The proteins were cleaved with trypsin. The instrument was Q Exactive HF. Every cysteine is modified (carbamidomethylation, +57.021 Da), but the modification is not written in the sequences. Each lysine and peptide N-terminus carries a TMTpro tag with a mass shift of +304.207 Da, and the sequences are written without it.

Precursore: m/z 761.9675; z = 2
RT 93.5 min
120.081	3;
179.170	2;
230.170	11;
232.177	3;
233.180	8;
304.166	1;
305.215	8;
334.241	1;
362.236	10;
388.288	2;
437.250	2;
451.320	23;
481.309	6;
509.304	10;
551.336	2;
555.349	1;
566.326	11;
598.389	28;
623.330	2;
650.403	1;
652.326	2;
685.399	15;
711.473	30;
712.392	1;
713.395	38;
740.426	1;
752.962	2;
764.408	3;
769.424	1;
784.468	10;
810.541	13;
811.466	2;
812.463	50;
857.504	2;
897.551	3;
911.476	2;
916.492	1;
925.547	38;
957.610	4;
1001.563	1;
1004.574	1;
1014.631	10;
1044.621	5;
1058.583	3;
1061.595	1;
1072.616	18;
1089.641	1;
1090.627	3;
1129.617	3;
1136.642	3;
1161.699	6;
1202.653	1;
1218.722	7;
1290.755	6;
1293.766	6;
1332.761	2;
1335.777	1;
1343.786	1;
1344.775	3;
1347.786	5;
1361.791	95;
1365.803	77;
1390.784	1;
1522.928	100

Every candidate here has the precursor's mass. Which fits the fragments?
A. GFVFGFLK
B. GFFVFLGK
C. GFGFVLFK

C, which is GFGFVLFK. Ion matches (b and y): 8 for A, 6 for B and 14 for C.

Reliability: very high
Labelled peaks: {"imm F": 120.081, "int(GFV)": 304.166, "tag ion": 305.215, "a1": 334.241, "b1": 362.236, "y1": 451.320, "a2": 481.309, "b2": 509.304, "b3": 566.326, "y2": 598.389, "a4": 685.399, "y3": 711.473, "b4": 713.395, "p-H2O(2+)": 752.962, "a5": 784.468, "y4": 810.541, "b5": 812.463, "a6": 897.551, "b6": 925.547, "y5": 957.610, "y6": 1014.631, "a7": 1044.621, "b7": 1072.616, "y7": 1161.699, "p": 1522.928}